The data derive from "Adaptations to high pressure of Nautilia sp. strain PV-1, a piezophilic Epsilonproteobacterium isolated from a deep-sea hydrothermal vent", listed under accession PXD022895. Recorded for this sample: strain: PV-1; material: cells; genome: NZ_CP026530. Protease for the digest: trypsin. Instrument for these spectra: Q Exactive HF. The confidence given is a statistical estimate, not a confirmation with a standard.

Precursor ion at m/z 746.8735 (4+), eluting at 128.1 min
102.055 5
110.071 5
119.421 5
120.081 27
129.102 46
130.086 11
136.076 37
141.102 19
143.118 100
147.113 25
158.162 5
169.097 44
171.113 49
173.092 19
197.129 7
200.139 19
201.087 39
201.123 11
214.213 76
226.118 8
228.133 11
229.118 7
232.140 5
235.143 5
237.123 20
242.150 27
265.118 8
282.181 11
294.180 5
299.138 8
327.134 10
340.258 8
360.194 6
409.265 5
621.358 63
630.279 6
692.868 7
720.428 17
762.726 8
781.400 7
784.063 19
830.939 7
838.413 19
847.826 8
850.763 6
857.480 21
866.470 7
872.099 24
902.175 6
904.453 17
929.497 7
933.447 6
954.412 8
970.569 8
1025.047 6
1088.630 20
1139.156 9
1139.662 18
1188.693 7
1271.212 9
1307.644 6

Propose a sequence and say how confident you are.
GIAETYDADKIM[+15.9949]VGSSC[+57.0215]SLLHVPYTLK, 0.99

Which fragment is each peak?
102.06 is imm E, 110.07 is imm H, 129.10 is y1-H2O, 130.09 is y1-NH3, 136.08 is imm Y, 143.12 is a2, 147.11 is y1, 171.11 is b2, 173.09 is int. AE-CO, 197.13 is int. VP, 201.09 is int. AE, 201.12 is int. SL, 237.12 is int. TY-CO, 242.15 is b3, 265.12 is int. TY, 360.19 is int. IM[+15.9949]V, 621.36 is y5, 720.43 is y6, 781.40 is y14 2+, 784.06 is y21 3+, 830.94 is y15 2+, 838.41 is y22 3+, 857.48 is y7, 872.10 is y23 3+, 904.45 is y16 2+, 970.57 is y8, 1025.05 is y18 2+, 1307.64 is y23 2+

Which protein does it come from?
5-methyltetrahydropteroyltriglutamate--homocysteine methyltransferase (metE, B9L8D5, Nautilia profundicola), residues 298 to 324.

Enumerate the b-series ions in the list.
b2 and b3.

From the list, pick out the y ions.
y1, y5, y6, y7, y8, y14, y15, y16, y18, y21, y22 and y23.

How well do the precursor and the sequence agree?
Since the calculated m/z is 746.8741, the error works out to -0.7 ppm.